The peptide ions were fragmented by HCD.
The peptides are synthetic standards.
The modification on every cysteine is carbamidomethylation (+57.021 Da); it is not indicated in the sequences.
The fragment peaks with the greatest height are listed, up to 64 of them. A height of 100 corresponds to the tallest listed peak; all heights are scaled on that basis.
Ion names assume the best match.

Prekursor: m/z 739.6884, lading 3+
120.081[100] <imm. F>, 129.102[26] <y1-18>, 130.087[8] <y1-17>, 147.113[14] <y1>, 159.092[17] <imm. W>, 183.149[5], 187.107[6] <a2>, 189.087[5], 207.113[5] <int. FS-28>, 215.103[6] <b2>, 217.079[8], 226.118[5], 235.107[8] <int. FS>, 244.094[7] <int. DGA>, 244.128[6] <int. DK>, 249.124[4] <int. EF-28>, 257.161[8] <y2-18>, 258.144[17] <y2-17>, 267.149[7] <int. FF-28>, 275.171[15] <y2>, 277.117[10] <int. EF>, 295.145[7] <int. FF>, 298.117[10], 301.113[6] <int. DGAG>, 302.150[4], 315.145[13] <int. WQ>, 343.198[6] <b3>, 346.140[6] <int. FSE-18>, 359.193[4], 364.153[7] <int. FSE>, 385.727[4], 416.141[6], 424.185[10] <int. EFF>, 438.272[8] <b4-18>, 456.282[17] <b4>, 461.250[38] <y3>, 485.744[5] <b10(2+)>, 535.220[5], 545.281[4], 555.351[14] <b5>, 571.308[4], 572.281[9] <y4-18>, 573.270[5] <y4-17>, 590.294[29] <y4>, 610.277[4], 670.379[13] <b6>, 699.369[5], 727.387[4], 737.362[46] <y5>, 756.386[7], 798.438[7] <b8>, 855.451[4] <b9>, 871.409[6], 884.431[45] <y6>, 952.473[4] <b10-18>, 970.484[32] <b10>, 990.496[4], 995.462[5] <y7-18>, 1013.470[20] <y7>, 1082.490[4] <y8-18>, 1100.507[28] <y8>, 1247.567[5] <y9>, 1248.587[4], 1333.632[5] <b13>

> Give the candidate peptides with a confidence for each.
VDKLVDGAGDFSEFFEWQK, 0.99

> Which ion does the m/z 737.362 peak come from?
m/z 737.362 is due to y5, that is, the last 5 residues (FEWQK), charge 1+.

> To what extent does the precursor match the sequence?
We calculate m/z 739.6881, so the error is +0.3 ppm.

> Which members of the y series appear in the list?
y1, y2, y3, y4, y5, y6, y7, y8 and y9.